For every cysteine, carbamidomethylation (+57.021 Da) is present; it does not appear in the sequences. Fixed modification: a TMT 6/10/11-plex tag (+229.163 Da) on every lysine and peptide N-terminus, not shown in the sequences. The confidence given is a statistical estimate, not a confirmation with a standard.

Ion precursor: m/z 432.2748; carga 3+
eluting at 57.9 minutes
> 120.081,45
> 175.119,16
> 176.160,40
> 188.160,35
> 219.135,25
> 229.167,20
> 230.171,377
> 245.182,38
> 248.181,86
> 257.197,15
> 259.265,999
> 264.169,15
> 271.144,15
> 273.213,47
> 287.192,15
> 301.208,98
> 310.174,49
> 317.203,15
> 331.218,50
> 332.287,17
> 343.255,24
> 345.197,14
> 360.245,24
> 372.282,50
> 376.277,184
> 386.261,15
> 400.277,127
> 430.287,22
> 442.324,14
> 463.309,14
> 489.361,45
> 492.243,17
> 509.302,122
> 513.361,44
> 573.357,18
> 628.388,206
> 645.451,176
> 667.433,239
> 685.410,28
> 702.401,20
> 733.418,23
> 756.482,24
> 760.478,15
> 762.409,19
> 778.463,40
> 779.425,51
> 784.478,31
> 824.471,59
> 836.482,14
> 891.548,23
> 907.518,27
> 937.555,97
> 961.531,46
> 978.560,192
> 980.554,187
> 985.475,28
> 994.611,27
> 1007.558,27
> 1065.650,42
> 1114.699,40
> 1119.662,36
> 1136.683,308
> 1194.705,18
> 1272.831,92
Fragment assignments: -
Candidate peptides: no confident match
Precursor neutral mass: 1293.803 Da

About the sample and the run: Species sampled: Bacillus subtilis PY79. The sample: strain: PY79; material: mature spores; extract: high pH reversed-phase peptide fraction; fraction: 5. Proteins were digested with trypsin. Tandem mass spectra were obtained on Orbitrap Fusion.